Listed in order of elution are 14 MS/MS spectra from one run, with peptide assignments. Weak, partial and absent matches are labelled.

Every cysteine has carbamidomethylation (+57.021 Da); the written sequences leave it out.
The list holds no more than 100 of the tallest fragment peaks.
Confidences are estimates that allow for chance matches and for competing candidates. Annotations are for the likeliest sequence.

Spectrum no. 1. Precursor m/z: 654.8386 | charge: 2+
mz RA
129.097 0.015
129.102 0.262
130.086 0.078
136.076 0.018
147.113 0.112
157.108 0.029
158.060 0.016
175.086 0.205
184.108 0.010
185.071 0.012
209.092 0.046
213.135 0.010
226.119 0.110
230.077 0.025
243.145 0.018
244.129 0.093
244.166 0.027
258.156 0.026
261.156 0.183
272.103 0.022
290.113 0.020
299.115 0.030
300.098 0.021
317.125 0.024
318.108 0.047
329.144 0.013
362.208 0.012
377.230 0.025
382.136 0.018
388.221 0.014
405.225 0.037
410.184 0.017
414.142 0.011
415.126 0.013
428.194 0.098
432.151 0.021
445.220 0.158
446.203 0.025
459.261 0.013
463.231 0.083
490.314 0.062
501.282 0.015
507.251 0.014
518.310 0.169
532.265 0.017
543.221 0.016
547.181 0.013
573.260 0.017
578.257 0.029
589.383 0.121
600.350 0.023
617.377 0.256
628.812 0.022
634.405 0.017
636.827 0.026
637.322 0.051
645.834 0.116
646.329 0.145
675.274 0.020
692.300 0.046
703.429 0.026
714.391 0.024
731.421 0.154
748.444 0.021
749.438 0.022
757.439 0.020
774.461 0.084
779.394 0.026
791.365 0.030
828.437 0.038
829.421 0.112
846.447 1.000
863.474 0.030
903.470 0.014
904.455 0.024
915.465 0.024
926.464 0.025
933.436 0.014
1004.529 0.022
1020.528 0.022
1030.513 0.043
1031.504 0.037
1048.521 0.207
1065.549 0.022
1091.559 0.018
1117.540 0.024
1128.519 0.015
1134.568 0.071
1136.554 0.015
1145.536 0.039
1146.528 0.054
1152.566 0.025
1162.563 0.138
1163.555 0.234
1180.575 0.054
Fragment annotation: y1 at 147.11; y2 at 261.16; y8 at 1065.55; b3 at 244.13; b6 at 600.35; b9 at 1048.52; b10 at 1162.56; y1-NH3 at 130.09; y2-H2O at 243.15; y5-NH3 at 692.30; y9-H2O at 1134.57; b3-H2O at 226.12; b9-H2O at 1030.51; b9-NH3 at 1031.50; b10-NH3 at 1145.54; a2 at 129.10; a9 at 1020.53; parent-H2O++ at 645.83; parent-NH3++ at 646.33
Sequence: VGSIRSWDFNK - moderate

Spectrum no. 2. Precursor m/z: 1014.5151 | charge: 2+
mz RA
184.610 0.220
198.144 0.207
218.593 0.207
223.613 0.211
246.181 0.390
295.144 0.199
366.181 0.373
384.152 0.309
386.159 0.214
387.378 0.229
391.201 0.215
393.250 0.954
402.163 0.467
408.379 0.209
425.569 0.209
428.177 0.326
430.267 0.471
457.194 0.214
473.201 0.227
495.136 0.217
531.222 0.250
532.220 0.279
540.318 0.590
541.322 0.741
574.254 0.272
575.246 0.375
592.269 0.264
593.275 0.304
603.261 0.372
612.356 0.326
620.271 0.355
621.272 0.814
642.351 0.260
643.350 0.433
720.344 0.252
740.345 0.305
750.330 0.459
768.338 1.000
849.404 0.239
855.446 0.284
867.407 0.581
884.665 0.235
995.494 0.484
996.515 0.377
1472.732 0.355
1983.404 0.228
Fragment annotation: none made
Sequence: no reliable match

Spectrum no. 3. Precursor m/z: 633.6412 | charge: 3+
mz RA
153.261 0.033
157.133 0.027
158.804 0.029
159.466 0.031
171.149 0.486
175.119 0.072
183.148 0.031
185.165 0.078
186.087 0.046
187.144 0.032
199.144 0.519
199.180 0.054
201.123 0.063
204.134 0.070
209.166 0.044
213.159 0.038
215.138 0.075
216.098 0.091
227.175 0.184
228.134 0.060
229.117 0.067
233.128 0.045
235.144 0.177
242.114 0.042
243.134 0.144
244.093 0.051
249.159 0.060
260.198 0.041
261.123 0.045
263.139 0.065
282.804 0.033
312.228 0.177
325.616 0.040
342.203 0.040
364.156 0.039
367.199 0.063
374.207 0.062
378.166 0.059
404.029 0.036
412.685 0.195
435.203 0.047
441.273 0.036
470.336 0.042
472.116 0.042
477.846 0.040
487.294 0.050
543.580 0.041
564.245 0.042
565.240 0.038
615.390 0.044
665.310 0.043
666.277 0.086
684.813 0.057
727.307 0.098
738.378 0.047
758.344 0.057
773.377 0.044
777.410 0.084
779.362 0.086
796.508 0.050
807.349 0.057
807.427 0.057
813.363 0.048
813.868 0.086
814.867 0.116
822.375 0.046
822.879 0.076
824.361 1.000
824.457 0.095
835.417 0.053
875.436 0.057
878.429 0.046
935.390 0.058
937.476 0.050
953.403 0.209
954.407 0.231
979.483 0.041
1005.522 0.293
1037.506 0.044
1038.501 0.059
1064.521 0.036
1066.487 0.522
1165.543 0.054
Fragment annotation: none made
Sequence: unidentified

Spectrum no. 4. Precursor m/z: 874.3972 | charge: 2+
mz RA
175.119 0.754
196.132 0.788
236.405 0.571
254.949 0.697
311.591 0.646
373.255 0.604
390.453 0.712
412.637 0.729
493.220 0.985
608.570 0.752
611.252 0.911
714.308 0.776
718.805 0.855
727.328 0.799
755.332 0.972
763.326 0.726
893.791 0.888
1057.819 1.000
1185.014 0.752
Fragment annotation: none made
Sequence: no reliable match

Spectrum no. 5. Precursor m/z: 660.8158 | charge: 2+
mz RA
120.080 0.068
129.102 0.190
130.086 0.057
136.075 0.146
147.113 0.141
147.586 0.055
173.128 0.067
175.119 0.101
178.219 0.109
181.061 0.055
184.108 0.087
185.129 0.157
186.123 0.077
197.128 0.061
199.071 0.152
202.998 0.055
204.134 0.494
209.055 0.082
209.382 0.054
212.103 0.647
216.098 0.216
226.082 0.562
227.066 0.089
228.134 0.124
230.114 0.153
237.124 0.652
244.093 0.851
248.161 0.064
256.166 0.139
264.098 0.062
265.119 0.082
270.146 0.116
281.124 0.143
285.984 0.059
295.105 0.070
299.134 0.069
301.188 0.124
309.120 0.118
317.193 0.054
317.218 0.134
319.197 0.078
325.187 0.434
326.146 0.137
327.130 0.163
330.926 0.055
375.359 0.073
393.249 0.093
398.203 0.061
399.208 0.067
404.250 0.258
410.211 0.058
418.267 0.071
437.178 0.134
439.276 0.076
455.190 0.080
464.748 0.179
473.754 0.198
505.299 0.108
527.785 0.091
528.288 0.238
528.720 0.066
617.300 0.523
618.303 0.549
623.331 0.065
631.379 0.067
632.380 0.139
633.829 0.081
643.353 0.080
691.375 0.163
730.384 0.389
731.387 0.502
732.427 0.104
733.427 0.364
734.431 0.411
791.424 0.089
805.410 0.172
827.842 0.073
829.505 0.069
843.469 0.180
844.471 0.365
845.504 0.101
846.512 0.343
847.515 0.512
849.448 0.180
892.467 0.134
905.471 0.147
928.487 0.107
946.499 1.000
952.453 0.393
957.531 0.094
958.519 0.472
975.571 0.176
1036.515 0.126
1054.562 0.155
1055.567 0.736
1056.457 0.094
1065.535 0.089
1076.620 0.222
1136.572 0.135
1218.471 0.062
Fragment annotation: y1 at 147.11; y2 at 248.16; y3 at 319.20; y4 at 418.27; y5 at 505.30; y6 at 691.38; y8 at 849.45; y9 at 946.50; y9++ at 473.75; b2 at 244.09; y1-H2O at 129.10; y1-NH3 at 130.09; y3-H2O at 301.19; y9-H2O at 928.49; y9-H2O++ at 464.75; b2-H2O at 226.08; b2-NH3 at 227.07; a2 at 216.10
Sequence: ENMPGTWSVATK - very strong
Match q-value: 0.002
Likely also present: ENTQLTNLSIGK [z=2] - y2 at 204.13; y3 at 317.22; y4 at 404.25; y6 at 631.38; y7 at 732.43; y8 at 845.50

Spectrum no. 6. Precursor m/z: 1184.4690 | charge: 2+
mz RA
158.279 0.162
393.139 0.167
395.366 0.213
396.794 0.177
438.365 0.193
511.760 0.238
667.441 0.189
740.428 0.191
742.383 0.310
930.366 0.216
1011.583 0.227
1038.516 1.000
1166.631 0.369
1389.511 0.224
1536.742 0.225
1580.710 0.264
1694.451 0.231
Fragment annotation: none made
Sequence: none found

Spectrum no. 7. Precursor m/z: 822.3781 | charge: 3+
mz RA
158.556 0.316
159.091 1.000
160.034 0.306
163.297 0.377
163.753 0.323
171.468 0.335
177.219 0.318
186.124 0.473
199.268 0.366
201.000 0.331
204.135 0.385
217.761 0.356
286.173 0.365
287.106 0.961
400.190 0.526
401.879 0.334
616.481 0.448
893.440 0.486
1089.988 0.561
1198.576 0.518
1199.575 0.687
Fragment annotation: none made
Sequence: not identified

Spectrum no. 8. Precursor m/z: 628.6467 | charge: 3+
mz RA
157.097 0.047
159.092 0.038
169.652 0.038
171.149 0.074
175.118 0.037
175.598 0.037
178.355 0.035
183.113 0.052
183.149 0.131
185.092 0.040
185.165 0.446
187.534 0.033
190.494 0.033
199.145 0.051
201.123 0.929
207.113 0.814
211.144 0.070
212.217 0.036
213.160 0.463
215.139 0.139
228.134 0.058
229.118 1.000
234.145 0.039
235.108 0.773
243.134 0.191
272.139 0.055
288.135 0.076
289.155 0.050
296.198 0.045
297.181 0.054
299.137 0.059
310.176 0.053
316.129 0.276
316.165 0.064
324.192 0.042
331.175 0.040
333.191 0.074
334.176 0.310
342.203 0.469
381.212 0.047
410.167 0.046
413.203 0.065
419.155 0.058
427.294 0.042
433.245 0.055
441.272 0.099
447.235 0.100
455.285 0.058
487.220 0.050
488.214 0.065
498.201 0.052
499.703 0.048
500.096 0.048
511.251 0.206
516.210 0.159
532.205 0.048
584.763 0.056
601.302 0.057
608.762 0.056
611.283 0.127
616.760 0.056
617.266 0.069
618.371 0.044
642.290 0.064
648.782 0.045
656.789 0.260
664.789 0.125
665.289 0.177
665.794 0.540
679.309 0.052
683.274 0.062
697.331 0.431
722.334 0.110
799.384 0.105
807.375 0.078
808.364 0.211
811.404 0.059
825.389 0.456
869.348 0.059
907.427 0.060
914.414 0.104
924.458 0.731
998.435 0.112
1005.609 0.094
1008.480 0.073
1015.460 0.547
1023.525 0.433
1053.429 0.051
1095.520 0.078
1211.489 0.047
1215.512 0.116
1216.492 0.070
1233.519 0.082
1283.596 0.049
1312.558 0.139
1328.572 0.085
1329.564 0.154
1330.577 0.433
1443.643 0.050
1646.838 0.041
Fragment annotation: none made
Sequence: unassigned
Part of the spectrum fits: SFVVQWSNYK [z=2] - b2 at 235.11; y2 at 310.18; b3 at 334.18; b4 at 433.25; y4 at 511.25; y5 at 697.33; y6 at 825.39; y7 at 924.46; y8 at 1023.53

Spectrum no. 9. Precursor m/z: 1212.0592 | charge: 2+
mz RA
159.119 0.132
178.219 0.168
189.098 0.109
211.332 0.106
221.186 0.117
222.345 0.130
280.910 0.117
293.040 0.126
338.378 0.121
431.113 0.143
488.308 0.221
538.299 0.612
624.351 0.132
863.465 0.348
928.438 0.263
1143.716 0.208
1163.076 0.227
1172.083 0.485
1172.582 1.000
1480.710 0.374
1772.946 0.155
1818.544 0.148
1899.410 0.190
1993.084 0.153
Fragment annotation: none made
Sequence: unidentified

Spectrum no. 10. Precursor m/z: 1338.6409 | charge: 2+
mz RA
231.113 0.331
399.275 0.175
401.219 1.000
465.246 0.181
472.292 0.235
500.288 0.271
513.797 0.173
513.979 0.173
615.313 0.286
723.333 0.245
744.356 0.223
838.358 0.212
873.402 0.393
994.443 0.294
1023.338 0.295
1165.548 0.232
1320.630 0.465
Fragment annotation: none made
Sequence: unknown

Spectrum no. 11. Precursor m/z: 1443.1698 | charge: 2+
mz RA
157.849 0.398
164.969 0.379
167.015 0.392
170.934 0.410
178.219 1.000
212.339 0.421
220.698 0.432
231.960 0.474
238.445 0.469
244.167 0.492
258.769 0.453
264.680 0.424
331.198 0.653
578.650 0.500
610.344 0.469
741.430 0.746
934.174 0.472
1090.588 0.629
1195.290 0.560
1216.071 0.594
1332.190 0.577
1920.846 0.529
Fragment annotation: none made
Sequence: unidentified

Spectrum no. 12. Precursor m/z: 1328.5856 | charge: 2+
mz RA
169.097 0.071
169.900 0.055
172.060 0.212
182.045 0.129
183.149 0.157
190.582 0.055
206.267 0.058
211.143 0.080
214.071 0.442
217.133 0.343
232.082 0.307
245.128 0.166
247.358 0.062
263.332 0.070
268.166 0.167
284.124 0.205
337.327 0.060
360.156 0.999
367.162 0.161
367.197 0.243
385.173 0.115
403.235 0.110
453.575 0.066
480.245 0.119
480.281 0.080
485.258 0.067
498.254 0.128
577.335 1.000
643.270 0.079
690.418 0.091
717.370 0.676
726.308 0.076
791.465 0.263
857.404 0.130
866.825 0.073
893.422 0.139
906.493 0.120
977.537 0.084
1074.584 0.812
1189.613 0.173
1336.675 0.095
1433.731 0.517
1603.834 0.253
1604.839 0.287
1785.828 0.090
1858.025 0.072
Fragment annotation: none made
Sequence: unidentified

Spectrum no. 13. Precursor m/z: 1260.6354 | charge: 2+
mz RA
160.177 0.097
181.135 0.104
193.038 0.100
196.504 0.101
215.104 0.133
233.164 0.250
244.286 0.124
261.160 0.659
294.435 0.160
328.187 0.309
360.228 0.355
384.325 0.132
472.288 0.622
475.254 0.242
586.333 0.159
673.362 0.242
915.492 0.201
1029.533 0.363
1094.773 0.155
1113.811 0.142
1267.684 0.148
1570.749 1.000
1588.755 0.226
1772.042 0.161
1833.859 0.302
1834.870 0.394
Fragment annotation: none made
Sequence: unknown

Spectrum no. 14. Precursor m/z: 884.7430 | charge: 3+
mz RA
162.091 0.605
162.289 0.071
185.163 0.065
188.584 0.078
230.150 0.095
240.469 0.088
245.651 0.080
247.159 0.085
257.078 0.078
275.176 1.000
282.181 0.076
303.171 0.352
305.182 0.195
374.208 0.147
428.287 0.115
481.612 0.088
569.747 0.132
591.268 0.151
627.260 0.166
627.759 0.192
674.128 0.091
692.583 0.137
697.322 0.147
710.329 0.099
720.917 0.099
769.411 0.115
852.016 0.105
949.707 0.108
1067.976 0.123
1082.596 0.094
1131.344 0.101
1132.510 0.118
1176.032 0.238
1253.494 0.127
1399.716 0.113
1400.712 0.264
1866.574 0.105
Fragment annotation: none made
Sequence: no peptide assigned

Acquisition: In terms of species, the sample is from Flavobacterium johnsoniae UW101. Recorded for this sample: strain: UW101; extract: SDS-PAGE gel bands, trypsin digest. Proteolysis: trypsin. The experiment used Orbitrap Fusion Lumos as its mass spectrometer.